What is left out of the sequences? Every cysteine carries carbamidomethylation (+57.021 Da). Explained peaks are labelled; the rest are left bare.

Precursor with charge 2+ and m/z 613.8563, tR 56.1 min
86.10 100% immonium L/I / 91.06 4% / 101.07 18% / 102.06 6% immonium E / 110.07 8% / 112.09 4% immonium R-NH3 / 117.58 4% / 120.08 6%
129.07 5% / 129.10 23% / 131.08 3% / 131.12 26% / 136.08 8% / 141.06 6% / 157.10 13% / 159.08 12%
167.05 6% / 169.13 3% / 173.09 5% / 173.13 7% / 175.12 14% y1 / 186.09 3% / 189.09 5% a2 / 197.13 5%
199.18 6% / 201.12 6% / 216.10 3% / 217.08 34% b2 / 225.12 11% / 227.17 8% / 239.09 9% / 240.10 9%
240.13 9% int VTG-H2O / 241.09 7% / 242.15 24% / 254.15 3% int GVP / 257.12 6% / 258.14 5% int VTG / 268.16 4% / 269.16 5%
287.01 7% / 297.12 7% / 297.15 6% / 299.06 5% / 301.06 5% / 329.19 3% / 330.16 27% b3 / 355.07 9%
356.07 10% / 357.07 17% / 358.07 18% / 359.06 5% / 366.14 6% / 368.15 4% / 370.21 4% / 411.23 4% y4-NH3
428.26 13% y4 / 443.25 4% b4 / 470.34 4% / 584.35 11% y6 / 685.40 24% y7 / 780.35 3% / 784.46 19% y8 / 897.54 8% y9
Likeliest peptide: SELLVTGVPVGR
ID confidence: 99%
Precursor error: -4.1 ppm; Bond coverage: 7 of 11; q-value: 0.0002; Source protein: Peptidase S58 (dmpA, A0A0K2G6X3); Taxon: Nitrospira moscoviensis; Observed mass: 1225.698 Da; Order not fixed by the main ion series: S1-E2, G7-V8, P9-G11

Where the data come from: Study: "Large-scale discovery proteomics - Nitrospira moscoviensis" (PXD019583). Taxon: Nitrospira moscoviensis. Experimental condition: run type: fraction series; strain: M-1; genome: NZ_CP011801.1; material: cells; medium: NOB mineral salts medium with nitrite; setting: membrane bioreactor, steady state; extract: soluble protein fraction, high pH reversed-phase fractionated; fraction: high pH fraction 5. Enzymatic digestion was performed using trypsin. What were the spectra measured on? Q Exactive.